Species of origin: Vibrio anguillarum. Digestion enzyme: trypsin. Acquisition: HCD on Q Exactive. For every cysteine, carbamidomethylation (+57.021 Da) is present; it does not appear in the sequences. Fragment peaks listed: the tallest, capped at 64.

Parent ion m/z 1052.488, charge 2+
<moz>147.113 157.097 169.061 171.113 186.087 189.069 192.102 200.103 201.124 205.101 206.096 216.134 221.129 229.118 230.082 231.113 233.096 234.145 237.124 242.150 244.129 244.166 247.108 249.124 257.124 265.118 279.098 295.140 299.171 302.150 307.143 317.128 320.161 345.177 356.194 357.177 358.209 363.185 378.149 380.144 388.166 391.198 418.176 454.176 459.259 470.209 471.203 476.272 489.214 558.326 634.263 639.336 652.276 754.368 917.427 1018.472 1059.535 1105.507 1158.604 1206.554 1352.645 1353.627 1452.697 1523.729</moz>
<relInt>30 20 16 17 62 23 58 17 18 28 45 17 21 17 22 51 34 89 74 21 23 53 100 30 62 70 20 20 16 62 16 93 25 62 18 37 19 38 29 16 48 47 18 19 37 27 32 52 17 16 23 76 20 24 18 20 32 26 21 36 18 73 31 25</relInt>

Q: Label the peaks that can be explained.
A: 147.113 = y1 | 234.145 = y2 | 363.185 = y3 | 476.272 = y4 | 639.336 = y5 | 754.368 = y6 | 917.427 = y7 | 1018.472 = y8 | 1105.507 = y9 | 1206.554 = y10 | 1353.627 = y11 | 1452.697 = y12 | 1523.729 = y13 | 265.118 = b2 | 652.276 = b6 | 216.134 = y2-18 | 345.177 = y3-18 | 247.108 = b2-18 | 378.149 = b3-18 | 634.263 = b6-18 | 237.124 = a2 | 171.113 = internal-AV | 186.087 = internal-GQ | 189.069 = internal-MG | 200.103 = internal-QA | 205.101 = internal-TM-28 | 221.129 = internal-FT-28 | 231.113 = internal-FT-18 | 233.096 = internal-TM | 249.124 = internal-FT | 257.124 = internal-GQA | 279.098 = internal-YN(+0.98) | 299.171 = internal-QAV | 317.128 = internal-MGQ | 356.194 = internal-GQAV | 380.144 = internal-TYN(+0.98) | 388.166 = internal-MGQA | 418.176 = internal-TMGQ

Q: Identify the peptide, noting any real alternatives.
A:
- YTMGQAVFTSTYN(+0.98)YLESK	0.99